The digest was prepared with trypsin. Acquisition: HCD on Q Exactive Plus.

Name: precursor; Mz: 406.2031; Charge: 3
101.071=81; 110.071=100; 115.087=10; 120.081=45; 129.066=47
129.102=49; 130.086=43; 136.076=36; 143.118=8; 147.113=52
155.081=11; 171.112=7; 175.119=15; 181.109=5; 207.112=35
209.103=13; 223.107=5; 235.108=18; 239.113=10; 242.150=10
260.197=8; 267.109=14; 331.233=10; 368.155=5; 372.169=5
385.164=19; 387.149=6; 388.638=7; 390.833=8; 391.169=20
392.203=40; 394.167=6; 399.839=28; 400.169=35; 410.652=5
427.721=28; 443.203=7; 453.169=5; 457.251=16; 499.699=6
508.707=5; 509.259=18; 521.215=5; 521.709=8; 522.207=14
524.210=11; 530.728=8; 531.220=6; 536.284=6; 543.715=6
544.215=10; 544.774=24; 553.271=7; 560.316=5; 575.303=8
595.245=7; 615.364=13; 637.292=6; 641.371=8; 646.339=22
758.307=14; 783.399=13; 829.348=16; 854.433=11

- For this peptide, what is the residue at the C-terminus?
  The residue is lysine (K).

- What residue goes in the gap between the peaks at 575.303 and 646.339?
  Observed 71.036, residue mass 71.037, matched to alanine (A).

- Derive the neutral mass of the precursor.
  First m/z − 1.00728, then × 3: 1215.587 Da.

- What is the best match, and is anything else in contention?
  GAAYAHAEDAIK (firm, 99%)

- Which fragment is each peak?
  110.071 (H immonium), 101.071 (a2+), 147.113 (y1+), 129.102 (y1-H2O+), 129.066 (b2+), 130.086 (y1-NH3+), 392.203 (y7++), 136.076 (Y immonium), 207.112 (int(AY-CO)), 427.721 (y8++), 544.774 (y10++), 646.339 (y6+), 235.108 (int(AY)), 209.103 (int(AH)), 783.399 (y7+), 854.433 (y8+), 331.233 (y3+), 260.197 (y2+), 575.303 (y5+), 443.203 (int(AYAH)), 387.149 (int(AEDA)), 372.169 (int(YAH)), 453.169 (int(HAED)), 181.109 (int(AH-CO))

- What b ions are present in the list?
  b2.